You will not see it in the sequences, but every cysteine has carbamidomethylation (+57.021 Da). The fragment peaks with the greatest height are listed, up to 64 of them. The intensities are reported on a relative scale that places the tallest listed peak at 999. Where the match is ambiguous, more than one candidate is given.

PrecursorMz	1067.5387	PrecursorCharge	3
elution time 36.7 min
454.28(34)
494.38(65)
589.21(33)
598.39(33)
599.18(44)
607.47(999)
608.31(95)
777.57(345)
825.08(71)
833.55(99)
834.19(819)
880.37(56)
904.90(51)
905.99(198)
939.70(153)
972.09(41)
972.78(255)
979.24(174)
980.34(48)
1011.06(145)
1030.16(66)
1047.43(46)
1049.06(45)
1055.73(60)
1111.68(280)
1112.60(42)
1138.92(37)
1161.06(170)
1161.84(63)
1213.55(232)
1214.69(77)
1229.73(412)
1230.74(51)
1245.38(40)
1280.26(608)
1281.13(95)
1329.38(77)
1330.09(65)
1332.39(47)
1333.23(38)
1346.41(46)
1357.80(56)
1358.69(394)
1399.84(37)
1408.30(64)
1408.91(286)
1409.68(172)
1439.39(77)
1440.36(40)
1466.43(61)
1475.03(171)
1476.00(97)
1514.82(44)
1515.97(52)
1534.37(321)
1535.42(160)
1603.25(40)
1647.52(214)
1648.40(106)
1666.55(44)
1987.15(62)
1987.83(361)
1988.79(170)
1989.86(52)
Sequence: GLDVTGVTHVYNYDIPQDPESYVHRIGR (confident, 99%)
Modified residues: none; Elemental formula: C142H214N40O45; Theoretical neutral mass: 3199.5687 Da; Error: +8.0 ppm; From protein: DEAD-box ATP-dependent RNA helicase CshA (cshA, A0A2T5IF61); Protein positions: 302-329; Organism: Trichococcus patagoniensis; Neutral mass: 3199.594 Da; Order not fixed by the main ion series: G1-L2, D3-V4, Y13-D14, P16-D18, P19-R28
Peak identities: y(10) = 1213.55; y(10) 2+ = 607.47; y(13) 2+ = 777.57; y(14) = 1666.55; y(14) 2+ = 834.19; y(16) 2+ = 972.78; y(17) 2+ = 1030.16; y(18) 2+ = 1111.68; y(19) 2+ = 1161.06; y(20) 2+ = 1229.73; y(21) 2+ = 1280.26; y(22) 2+ = 1329.38; y(23) 2+ = 1357.80; y(23) 3+ = 905.99; y(24) 2+ = 1408.91; y(24) 3+ = 939.70; y(26) 3+ = 1011.06; b(9) = 880.37; b(10) = 979.24; b(14) = 1534.37; b(15) = 1647.52; b(18) = 1987.83; y(12)-NH3 = 1439.39; b(10) 13C = 980.34; y(10) 13C = 1214.69; y(12)-NH3 13C = 1440.36; b(14) 13C = 1535.42; b(15) 13C = 1648.40; b(18) 13C = 1988.79

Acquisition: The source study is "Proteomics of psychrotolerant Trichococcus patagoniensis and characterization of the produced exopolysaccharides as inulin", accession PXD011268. Organism(s): Trichococcus patagoniensis. The sample: strain: DSM 18806T; material: cells; treatment: growth at 0 °C; extract: French press lysate, in-gel tryptic digest; fraction: gel slice b. Proteins were digested with trypsin. Mass spectrometer: LTQ Orbitrap. Fragmentation method: CID. The fragment scans are low resolution (about ±0.5 m/z).